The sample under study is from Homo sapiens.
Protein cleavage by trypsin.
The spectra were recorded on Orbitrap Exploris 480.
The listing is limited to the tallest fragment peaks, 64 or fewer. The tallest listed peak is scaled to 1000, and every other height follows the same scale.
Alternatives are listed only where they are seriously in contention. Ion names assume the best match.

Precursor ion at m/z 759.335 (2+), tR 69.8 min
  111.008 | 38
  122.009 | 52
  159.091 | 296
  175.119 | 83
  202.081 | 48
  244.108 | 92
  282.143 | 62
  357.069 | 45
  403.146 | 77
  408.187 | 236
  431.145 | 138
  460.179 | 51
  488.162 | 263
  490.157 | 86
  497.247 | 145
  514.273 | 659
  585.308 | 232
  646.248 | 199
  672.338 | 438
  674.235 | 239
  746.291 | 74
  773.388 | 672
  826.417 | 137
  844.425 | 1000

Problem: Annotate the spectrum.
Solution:
* 175.119 = y1
* 514.273 = y5
* 585.308 = y6
* 672.338 = y7
* 773.388 = y8
* 844.425 = y9
* 282.143 = b3
* 431.145 = b4
* 488.162 = b5
* 674.235 = b6
* 497.247 = y5-NH3
* 826.417 = y9-H2O
* 403.146 = a4
* 646.248 = a6
* 244.108 = GW internal
* 159.091 = imm W

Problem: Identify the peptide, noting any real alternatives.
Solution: (pyro)-QLGC(mmts)GWATSAPGNAR 0.99

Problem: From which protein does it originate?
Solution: Scavenger receptor cysteine-rich domain-containing protein DMBT1 (DMBT1, Q9UGM3), residues 403 to 417.

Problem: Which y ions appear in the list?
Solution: y1, y5, y6, y7, y8 and y9.